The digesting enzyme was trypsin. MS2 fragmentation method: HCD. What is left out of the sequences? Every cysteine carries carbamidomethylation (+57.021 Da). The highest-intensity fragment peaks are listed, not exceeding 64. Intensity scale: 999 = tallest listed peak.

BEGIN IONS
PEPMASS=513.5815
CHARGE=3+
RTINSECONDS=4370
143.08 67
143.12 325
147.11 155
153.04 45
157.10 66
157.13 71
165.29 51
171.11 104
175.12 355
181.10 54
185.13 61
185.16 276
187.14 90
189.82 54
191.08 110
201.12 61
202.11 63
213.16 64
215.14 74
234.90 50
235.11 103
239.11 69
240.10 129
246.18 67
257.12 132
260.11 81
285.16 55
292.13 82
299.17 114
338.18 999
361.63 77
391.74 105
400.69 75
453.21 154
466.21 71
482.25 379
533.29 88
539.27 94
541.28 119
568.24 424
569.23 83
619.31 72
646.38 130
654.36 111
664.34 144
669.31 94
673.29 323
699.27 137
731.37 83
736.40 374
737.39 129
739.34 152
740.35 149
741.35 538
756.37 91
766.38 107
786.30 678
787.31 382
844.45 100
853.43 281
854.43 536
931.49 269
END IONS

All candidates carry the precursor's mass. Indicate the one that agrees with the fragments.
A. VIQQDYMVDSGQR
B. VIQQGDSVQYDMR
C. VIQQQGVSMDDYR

Answer: C, VIQQQGVSMDDYR.

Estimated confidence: 99%
Explained peaks: 175.12 = y1; 185.16 = a2; 213.16 = b2; 338.18 = y2; 453.21 = y3; 568.24 = y4; 654.36 = b6; 699.27 = y5; 736.40 = b7-NH3